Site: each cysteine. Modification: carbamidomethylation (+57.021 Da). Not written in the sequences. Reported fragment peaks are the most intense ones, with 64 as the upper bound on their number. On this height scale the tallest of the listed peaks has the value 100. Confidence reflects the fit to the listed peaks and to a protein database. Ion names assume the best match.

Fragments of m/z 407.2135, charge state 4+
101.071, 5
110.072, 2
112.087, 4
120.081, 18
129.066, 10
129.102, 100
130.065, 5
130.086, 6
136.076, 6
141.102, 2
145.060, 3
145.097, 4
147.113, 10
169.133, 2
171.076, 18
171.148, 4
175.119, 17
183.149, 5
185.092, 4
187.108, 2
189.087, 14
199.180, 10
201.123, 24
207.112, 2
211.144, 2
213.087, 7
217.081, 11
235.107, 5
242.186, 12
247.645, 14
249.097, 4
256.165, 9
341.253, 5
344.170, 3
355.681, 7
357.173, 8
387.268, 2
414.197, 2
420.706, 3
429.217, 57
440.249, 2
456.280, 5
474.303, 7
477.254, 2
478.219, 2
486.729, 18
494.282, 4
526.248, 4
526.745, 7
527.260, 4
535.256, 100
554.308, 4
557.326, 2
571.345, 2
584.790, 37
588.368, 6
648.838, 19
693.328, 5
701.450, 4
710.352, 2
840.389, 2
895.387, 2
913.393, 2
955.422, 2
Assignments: y_1 +R = 175.119, y_3 +YR = 494.282, y_3(2+) = 247.645, y_5 +SE = 710.352, y_5(2+) = 355.681, y_6(2+) +F = 429.217, y_7(2+) +D = 486.729, y_8(2+) +P = 535.256, y_8(3+) = 357.173, y_9(2+) +V = 584.790, y_10(2+) +K = 648.838, b_2 +TD = 217.081, b_5 +IKV = 557.326, y_3-NH3 = 477.254, y_5-NH3 = 693.328, y_6-NH3(2+) = 420.706, y_7-NH3 = 955.422, y_7-NH3(2+) = 478.219, y_8-H2O(2+) = 526.248, y_8-NH3(2+) = 526.745, b_4-H2O = 440.249, a_2 = 189.087, internal PD-CO = 185.092, internal FS-CO = 207.112, internal PD = 213.087, internal FS = 235.107, internal IK = 242.186, internal IKV = 341.253, internal DIKV = 456.280, immonium R-NH3 = 112.087, immonium F = 120.081, immonium Y = 136.076
Suggested sequence: TDIKVPDFSEYRR
Chance of being right: 99%
Elemental formula: C72H112N20O23
Monoisotopic mass: 1624.8209 Da
Order not fixed by the main ion series: T1-D2, S9-E10, Y11-R12

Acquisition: The analysed material came from Homo sapiens. Sample details: material: ejaculated spermatozoa. Fragmented by HCD.